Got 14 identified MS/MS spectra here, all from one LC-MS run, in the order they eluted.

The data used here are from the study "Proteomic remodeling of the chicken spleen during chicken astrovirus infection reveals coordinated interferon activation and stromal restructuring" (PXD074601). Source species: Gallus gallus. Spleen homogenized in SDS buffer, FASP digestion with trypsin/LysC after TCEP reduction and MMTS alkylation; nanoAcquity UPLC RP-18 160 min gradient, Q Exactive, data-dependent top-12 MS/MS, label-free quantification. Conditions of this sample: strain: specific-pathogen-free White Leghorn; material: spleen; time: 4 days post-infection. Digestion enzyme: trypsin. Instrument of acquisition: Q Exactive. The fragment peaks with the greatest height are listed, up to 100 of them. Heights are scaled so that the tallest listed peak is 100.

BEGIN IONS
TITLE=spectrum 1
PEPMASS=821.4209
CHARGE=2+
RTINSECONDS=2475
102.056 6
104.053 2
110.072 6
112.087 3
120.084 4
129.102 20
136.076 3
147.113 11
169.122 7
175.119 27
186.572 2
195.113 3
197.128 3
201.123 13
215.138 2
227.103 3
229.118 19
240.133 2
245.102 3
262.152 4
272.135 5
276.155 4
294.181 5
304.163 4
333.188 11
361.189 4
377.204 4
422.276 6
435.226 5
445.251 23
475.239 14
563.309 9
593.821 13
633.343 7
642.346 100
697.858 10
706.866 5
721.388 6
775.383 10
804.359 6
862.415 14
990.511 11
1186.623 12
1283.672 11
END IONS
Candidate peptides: {"VEEPPVKSPDVSTEK as its M+1 isotope": "high, 99%"}
Mods: none; Intensity explained: 65%; Protein match: SAP domain-containing ribonucleoprotein (SARNP, A0A8V1A3K2); Position in protein: 74-88; Stretches of unproven order: V1-E2, P5-V6, P9-D10, V11-S12
Peaks accounted for: 147.113 y1, 276.155 y2, 377.204 y3, 563.309 y5, 775.383 y7, 862.415 y8, 990.511 y9, 1186.623 y11, 593.821 y11^2+, 642.346 y12^2+, 706.866 y13^2+, 229.118 b2, 129.102 y1-18, 633.343 y12-18^2+, 697.858 y13-18^2+, 201.123 a2, 195.113 int(PP), 197.128 int(PV), 227.103 int(EP), 294.181 int(PPV), 422.276 int(PPVK), 102.056 immonium E

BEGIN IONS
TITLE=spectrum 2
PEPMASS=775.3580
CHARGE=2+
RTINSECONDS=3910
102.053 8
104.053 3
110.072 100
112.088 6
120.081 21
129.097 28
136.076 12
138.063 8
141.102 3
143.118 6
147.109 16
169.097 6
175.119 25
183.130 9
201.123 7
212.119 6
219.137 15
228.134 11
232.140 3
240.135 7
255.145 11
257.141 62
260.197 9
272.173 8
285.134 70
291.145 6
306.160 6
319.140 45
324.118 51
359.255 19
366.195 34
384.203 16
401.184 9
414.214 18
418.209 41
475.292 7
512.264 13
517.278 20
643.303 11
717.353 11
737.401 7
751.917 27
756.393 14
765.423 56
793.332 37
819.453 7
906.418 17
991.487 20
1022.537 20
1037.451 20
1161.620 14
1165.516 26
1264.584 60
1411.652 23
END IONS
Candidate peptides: {"HFVQMLPEKDC(+45.99)R as its M+1 isotope": "high, 99%"}
Mods: methylthio (MMTS) blocking on C11; Intensity explained: 56%; Protein match: Destrin, actin depolymerizing factor (DSTN, A0A8V0Z8Y2); Position in protein: 174-185; Stretches of unproven order: P7-D10
Peaks accounted for: 175.119 y1, 324.118 y2, 793.332 y6, 906.418 y7, 1037.451 y8, 1165.516 y9, 1264.584 y10, 1411.652 y11, 285.134 b2, 384.203 b3, 512.264 b4, 643.303 b5, 756.393 b6, 366.195 b3-18, 257.141 a2, 228.134 int(VQ), 104.053 immonium M, 110.072 immonium H, 112.088 immonium R-17, 120.081 immonium F

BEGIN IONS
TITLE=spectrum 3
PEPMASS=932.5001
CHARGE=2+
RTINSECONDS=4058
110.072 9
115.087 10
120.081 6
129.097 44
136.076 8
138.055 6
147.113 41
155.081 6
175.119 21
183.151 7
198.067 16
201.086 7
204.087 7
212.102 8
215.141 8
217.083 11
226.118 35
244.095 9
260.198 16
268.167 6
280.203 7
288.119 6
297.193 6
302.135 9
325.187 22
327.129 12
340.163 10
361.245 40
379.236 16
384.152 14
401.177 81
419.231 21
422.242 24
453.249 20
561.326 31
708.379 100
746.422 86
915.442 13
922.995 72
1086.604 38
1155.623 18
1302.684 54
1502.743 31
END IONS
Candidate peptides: {"RPPSAAQPPAITDAETLK as its M+1 isotope": "fairly high, 90%"}
Mods: none; Intensity explained: 53%; Protein match: Diacylglycerol kinase (DGKA, A0A8V0ZZL0); Position in protein: 655-672; Stretches of unproven order: R1-Q7, P8-I11, T12-D13, A14-E15
Peaks accounted for: 147.113 y1, 260.198 y2, 361.245 y3, 561.326 y5, 1155.623 y11, 708.379 b7, 1086.604 b11, 1302.684 b13, 1502.743 b15, 922.995 parent-18^2+, 201.086 int(AE), 215.141 int(IT), 217.083 int(TD), 226.118 int(QP), 288.119 int(TDA), 302.135 int(AET), 379.236 int(PPAI)

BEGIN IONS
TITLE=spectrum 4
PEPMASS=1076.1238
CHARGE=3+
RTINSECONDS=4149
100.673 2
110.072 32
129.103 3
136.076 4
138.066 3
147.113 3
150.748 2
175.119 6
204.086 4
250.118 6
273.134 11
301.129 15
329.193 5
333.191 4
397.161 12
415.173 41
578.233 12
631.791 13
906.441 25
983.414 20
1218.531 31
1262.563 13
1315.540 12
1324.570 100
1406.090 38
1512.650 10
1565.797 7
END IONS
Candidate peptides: {"NYHYPDGYGRPYDDSYPGSDHSYGSLSR as its M+1 isotope": "fairly high, 90%"}
Mods: none; Intensity explained: 92%; Stretches of unproven order: N1-Y2, P5-D6, G7-D14, S15-Y16, P17-D20, H21-S27
Peaks accounted for: 175.119 y1, 906.441 y8, 1262.563 y12, 631.791 y12^2+, 1512.650 y14, 1218.531 y22^2+, 1324.570 y24^2+, 1406.090 y25^2+, 983.414 y26^3+, 415.173 b3, 578.233 b4, 1315.540 y24-18^2+, 397.161 b3-18, 250.118 a2, 273.134 int(YH-28), 301.129 int(YH), 110.072 immonium H, 136.076 immonium Y

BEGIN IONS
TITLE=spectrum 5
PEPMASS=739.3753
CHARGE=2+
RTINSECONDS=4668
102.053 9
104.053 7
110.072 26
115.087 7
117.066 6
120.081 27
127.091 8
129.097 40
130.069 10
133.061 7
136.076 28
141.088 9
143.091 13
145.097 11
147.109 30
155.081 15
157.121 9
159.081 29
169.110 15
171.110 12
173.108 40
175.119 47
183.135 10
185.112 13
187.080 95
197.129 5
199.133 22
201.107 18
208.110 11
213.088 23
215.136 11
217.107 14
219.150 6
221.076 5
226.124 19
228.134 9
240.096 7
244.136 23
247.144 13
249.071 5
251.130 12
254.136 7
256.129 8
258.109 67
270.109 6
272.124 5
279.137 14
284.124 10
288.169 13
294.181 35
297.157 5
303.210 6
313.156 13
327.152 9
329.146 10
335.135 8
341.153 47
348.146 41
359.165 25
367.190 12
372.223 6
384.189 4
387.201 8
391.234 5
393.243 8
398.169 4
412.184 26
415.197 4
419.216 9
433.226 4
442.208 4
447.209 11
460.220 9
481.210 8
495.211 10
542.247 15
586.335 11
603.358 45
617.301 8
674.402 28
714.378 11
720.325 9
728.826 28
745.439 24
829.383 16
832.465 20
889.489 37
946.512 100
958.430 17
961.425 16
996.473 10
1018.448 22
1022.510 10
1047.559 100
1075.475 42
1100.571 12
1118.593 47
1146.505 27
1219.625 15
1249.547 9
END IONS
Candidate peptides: {"DAATATGGSAAPFALR as its M+1 isotope": "high, 99%"}
Mods: none; Intensity explained: 33%; Protein match: Aminopeptidase B (RNPEP, A0A8V1A0A4); Position in protein: 9-24; Stretches of unproven order: D1-A3, P12-L15
Peaks accounted for: 175.119 y1, 603.358 y5, 674.402 y6, 745.439 y7, 832.465 y8, 889.489 y9, 946.512 y10, 1047.559 y11, 1118.593 y12, 1219.625 y13, 258.109 b3, 586.335 y5-17, 1100.571 y12-18, 240.096 b3-18, 412.184 b5-18, 387.201 int(AAPF), 120.081 immonium F

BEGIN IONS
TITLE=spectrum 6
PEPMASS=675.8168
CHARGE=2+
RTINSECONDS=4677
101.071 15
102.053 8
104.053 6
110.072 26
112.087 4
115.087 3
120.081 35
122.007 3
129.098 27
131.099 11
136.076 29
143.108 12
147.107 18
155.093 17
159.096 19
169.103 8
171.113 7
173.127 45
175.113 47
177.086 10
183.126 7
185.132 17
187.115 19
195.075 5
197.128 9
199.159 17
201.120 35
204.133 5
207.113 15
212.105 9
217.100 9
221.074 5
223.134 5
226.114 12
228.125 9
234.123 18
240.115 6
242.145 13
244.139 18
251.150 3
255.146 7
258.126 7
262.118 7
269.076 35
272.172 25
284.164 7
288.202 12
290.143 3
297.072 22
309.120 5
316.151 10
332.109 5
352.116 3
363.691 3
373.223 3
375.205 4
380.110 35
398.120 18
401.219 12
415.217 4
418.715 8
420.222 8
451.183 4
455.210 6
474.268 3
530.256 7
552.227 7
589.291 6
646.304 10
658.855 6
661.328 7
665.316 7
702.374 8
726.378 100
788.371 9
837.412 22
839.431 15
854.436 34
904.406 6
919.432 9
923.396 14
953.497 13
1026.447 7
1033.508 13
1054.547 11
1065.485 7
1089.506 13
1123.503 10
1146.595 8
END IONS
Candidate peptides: {"C(+45.99)FTVQPVEEPR": "fairly high, 90%"}
Mods: methylthio (MMTS) blocking on C1; Intensity explained: 34%; Protein match: Dedicator of cytokinesis protein 2 (DOCK2B, A0A8V0XQR0); Position in protein: 1329-1339; Stretches of unproven order: C1-F2, P6-V7, P10-R11
Peaks accounted for: 272.172 y2, 530.256 y4, 726.378 y6, 363.691 y6^2+, 854.436 y7, 953.497 y8, 1054.547 y9, 297.072 b2, 398.120 b3, 255.146 y2-17, 837.412 y7-17, 418.715 y7-18^2+, 380.110 b3-18, 122.007 a1, 269.076 a2, 455.210 int(PVEE), 101.071 immonium Q, 112.087 immonium R-17, 120.081 immonium F

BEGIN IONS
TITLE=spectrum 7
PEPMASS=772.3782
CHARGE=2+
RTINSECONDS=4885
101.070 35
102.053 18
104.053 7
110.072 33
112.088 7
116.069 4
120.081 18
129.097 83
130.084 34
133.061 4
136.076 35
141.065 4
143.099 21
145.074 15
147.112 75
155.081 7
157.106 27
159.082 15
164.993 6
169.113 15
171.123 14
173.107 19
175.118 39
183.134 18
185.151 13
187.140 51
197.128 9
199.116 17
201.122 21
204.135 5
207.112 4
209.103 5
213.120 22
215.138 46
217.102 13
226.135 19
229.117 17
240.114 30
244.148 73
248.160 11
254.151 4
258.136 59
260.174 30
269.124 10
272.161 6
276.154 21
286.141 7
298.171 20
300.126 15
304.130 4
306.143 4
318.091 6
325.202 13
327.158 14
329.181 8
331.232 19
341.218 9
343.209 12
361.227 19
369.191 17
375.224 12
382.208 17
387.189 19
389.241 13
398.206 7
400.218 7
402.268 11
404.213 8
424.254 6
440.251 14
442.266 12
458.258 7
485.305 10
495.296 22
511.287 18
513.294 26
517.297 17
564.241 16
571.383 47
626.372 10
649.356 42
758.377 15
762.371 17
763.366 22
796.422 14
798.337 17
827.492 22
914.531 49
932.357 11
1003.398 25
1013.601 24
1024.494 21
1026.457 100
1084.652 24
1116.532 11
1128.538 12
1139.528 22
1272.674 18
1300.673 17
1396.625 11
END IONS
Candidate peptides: {"ERYDSFIDLQEK as its M+1 isotope": "high, 99%"}
Mods: none; Intensity explained: 24%; Protein match: Phenylalanine--tRNA ligase beta subunit (FARSB, Q5ZJ61); Position in protein: 135-146; Stretches of unproven order: E1-D4, S5-F6, I7-D8
Peaks accounted for: 147.112 y1, 276.154 y2, 404.213 y3, 517.297 y4, 564.241 b4, 798.337 b6, 1026.457 b8, 1139.528 b9, 1396.625 b11, 130.084 y1-17, 387.189 y3-17, 269.124 b2-17, 102.053 a1, 763.366 parent-17^2+, 101.070 immonium Q, 112.088 immonium R-17, 120.081 immonium F, 136.076 immonium Y

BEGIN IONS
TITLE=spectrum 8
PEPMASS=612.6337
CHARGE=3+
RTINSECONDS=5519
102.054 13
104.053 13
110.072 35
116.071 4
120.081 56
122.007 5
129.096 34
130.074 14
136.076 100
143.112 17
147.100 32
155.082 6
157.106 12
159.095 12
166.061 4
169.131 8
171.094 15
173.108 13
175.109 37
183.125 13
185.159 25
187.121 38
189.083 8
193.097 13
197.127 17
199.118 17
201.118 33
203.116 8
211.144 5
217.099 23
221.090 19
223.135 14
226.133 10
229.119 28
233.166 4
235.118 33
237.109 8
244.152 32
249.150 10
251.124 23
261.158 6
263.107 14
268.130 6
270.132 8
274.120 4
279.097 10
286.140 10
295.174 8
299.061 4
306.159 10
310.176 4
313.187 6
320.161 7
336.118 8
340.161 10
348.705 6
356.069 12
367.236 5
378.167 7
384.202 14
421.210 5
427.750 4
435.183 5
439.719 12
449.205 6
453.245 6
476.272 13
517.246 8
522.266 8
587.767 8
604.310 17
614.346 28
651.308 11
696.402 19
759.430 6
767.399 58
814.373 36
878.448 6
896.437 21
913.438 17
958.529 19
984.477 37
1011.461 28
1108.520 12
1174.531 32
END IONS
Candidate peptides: {"IDIGYVYDEPGHAVMR as its M+1 isotope": "high, 99%"}
Mods: none; Intensity explained: 30%; Protein match: Myoferlin (MYOF, A0A8V0ZD63); Position in protein: 300-315; Stretches of unproven order: I1-D2, I3-V6, P10-H12, M15-R16
Peaks accounted for: 306.159 y2, 203.116 y3^2+, 476.272 y4, 767.399 y7, 384.202 y7^2+, 896.437 y8, 1011.461 y9, 1174.531 y10, 587.767 y10^2+, 229.119 b2, 439.719 y8-18^2+, 286.140 int(DIG), 320.161 int(GYV), 378.167 int(VYD), 449.205 int(DIGY), 102.054 immonium E, 104.053 immonium M, 110.072 immonium H, 136.076 immonium Y

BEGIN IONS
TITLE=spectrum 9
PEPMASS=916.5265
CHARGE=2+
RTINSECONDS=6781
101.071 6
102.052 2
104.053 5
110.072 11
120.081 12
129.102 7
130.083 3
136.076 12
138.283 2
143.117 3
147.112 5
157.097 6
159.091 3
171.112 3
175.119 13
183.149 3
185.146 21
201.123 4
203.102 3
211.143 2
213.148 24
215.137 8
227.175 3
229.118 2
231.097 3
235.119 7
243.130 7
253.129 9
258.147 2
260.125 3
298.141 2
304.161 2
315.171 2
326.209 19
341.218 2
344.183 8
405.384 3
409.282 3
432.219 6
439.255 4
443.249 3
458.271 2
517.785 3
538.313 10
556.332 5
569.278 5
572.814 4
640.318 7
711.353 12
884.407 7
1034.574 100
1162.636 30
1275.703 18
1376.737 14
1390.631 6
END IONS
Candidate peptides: {"VLIETLQPLIAAHQER as its M+1 isotope": "high, 99%"}
Mods: none; Intensity explained: 59%; Protein match: Tryptophan--tRNA ligase, cytoplasmic (WARS, E1C2Z5); Position in protein: 436-451; Stretches of unproven order: V1-E4, P8-I10
Peaks accounted for: 175.119 y1, 304.161 y2, 432.219 y3, 569.278 y4, 640.318 y5, 711.353 y6, 1034.574 y9, 517.785 y9^2+, 1162.636 y10, 1275.703 y11, 1376.737 y12, 556.332 b5, 572.814 y10-18^2+, 538.313 b5-18, 183.149 int(PL-28), 203.102 int(ET-28), 211.143 int(PL), 215.137 int(TL), 227.175 int(LI), 231.097 int(ET), 344.183 int(IET), 101.071 immonium Q, 110.072 immonium H

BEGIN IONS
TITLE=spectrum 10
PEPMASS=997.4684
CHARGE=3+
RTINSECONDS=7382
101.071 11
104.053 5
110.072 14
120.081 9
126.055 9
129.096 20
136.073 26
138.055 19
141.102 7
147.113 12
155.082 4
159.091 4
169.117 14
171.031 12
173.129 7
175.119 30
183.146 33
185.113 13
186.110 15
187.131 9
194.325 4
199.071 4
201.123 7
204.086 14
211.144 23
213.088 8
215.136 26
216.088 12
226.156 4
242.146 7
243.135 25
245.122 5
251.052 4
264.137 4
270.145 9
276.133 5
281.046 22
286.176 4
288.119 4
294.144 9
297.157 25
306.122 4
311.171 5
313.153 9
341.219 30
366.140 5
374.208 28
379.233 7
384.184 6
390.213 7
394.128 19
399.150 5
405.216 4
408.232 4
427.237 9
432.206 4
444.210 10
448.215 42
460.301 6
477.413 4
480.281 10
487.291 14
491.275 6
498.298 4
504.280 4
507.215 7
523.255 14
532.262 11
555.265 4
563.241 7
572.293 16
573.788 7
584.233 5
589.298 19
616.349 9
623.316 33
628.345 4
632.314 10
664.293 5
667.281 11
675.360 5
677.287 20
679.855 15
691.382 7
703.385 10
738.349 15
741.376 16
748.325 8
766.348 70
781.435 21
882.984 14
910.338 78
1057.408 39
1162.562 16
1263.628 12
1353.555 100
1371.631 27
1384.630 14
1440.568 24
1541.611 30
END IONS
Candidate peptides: {"GEHTQNVPLSVTLATSPAQFPC(+45.99)TDGTDR as its M+2 isotope": "high, 99%"}
Mods: methylthio (MMTS) blocking on C22; Intensity explained: 51%; Protein match: Dual E2 ubiquitin-conjugating enzyme/E3 ubiquitin-protein ligase BIRC6 (BIRC6, A0A8V0XP61); Position in protein: 105-132; Stretches of unproven order: G1-N6, L9-S10, L13-A14, P17-Q19, P21-C22, G25-D27
Peaks accounted for: 175.119 y1, 448.215 y4, 563.241 y5, 664.293 y6, 910.338 y8, 1057.408 y9, 1353.555 y12, 677.287 y12^2+, 1440.568 y13, 1541.611 y14, 667.281 b6, 766.348 b7, 432.206 b8^2+, 532.262 b10^2+, 1162.562 b11, 1263.628 b12, 632.314 b12^2+, 584.233 y10-18^2+, 306.122 b3-18, 204.086 b4-18^2+, 748.325 b7-18, 523.255 b10-18^2+, 623.316 b12-18^2+, 679.855 b13-18^2+, 738.349 a7, 173.129 int(LS-28), 201.123 int(LS), 211.144 int(PL), 251.052 int(C(+45.99)T), 276.133 int(QF), 286.176 int(TLA), 297.157 int(PAQ), 311.171 int(NVP), 384.184 int(SPAQ), 101.071 immonium Q, 110.072 immonium H, 120.081 immonium F

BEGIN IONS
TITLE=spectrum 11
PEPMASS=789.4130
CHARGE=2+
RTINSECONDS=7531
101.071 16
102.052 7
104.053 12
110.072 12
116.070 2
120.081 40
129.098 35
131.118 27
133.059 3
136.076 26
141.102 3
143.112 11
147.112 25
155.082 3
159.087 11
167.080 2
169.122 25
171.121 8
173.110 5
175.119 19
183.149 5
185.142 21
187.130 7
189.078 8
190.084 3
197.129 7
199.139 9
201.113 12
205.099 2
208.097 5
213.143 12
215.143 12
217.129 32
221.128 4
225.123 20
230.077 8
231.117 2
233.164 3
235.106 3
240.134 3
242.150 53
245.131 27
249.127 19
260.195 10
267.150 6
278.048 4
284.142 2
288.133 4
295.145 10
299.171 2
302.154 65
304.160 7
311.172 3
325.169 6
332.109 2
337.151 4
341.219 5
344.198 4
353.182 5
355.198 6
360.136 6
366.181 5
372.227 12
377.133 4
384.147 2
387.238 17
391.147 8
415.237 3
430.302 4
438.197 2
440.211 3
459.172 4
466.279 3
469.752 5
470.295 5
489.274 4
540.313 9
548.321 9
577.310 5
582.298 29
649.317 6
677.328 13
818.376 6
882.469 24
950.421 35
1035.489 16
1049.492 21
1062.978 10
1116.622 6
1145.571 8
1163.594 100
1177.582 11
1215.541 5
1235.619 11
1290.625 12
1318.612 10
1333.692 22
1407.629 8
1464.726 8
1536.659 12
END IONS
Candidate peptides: {"IMGIPDEEQIGLLK with a sodium ion in place of a proton (+21.982 Da) (unlocalised)": "fairly high, 90%"}
Protein match: Myosin-9 (MYH9, P14105); Position in protein: 328-341
Peaks accounted for: 147.112 y1, 260.195 y2, 430.302 y4, 1163.594 y10, 582.298 y10^2+, 1333.692 y12, 1464.726 y13, 245.131 b2, 302.154 b3, 415.237 b4, 1318.612 b12, 1049.492 y9-17, 1145.571 y10-18, 284.142 b3-18, 387.238 a4, 1290.625 a12, 299.171 int(QIG), 101.071 immonium Q, 104.053 immonium M

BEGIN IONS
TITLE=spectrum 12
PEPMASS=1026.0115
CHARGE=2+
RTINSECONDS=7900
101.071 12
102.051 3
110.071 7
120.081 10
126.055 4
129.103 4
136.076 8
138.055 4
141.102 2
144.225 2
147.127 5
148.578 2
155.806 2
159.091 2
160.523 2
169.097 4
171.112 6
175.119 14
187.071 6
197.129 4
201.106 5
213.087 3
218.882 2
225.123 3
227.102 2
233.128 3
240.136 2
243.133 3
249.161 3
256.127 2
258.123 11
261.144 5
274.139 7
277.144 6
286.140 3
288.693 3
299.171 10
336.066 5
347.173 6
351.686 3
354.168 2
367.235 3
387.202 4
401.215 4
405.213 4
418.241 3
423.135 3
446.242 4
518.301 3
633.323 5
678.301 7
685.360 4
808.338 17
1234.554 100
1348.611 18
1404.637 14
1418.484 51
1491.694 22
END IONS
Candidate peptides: {"VAQFLSGIPETVPC(+45.99)SSVNR as its M+1 isotope": "fairly high, 90%"}
Mods: methylthio (MMTS) blocking on C14; Intensity explained: 50%; Protein match: Acetyl-CoA acyltransferase 1 (ACAA1, A0A8V1AB84); Position in protein: 111-129; Stretches of unproven order: V1-A2, S6-I8, P9-V12, P13-N18
Peaks accounted for: 175.119 y1, 808.338 y7, 1234.554 y11, 1491.694 y14, 171.112 b2, 299.171 b3, 446.242 b4, 685.360 b7-18, 197.129 int(VP), 227.102 int(PE), 256.127 int(SSV-18), 274.139 int(SSV), 347.173 int(AQF), 405.213 int(FLSG), 423.135 int(C(+45.99)SSV), 101.071 immonium Q, 120.081 immonium F

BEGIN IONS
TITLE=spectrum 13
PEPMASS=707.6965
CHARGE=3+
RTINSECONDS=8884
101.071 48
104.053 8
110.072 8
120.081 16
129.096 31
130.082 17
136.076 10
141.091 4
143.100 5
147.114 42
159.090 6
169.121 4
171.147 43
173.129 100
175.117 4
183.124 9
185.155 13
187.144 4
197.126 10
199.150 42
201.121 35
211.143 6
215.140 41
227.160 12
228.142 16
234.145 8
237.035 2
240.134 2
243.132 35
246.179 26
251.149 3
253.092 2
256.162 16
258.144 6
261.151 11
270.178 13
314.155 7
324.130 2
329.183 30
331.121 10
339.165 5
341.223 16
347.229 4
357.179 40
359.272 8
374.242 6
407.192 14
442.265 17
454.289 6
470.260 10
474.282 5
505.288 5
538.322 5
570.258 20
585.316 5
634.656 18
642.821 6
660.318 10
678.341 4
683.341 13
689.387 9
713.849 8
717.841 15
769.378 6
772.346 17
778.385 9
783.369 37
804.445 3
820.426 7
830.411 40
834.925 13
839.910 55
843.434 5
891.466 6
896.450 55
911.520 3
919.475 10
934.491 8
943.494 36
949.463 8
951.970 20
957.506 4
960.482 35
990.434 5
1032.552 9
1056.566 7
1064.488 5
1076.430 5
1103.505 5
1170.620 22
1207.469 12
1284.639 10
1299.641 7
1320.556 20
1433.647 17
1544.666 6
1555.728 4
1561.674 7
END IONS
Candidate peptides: {"SLQLLMDRVDEMSQDIVK as its M+1 isotope": "high, 99%"}
Mods: none; Intensity explained: 41%; Protein match: Eukaryotic translation initiation factor 3 subunit H (EIF3H, Q5ZLE6); Position in protein: 238-255; Stretches of unproven order: S1-L2, D7-R8, S13-D15
Peaks accounted for: 147.114 y1, 246.179 y2, 359.272 y3, 689.387 y6, 820.426 y7, 949.463 y8, 1064.488 y9, 717.841 y12^2+, 783.369 y13^2+, 839.910 y14^2+, 896.450 y15^2+, 960.482 y16^2+, 201.121 b2, 329.183 b3, 442.265 b4, 957.506 b8, 1056.566 b9, 585.316 y5-17, 951.970 y16-17^2+, 538.322 b5-17, 470.260 b8-18^2+, 173.129 a2, 331.121 int(SQD), 101.071 immonium Q, 104.053 immonium M

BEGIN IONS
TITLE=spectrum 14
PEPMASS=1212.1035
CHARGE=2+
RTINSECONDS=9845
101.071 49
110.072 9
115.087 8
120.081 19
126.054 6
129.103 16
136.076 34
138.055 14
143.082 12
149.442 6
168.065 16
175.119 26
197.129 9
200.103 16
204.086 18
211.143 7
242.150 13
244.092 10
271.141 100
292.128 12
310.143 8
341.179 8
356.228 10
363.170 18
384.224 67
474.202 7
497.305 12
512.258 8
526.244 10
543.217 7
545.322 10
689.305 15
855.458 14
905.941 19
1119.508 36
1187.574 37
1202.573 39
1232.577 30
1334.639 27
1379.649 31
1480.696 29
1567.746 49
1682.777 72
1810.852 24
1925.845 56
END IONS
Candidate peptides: {"AAQLIDKDSTFLSTLEYYMGR as its M+1 isotope": "high, 99%"}
Mods: none; Intensity explained: 70%; Protein match: BOS complex subunit NCLN (NCLN, Q5ZJH2); Position in protein: 464-484; Stretches of unproven order: S13-E16, Y18-G20
Peaks accounted for: 175.119 y1, 526.244 y4, 689.305 y5, 1119.508 y9, 1232.577 y10, 1379.649 y11, 1480.696 y12, 1567.746 y13, 1682.777 y14, 1810.852 y15, 905.941 y15^2+, 143.082 b2, 271.141 b3, 384.224 b4, 497.305 b5, 855.458 b8, 115.087 a2, 356.228 a4, 1202.573 parent-18^2+, 200.103 int(AQ), 242.150 int(QL), 101.071 immonium Q, 120.081 immonium F, 136.076 immonium Y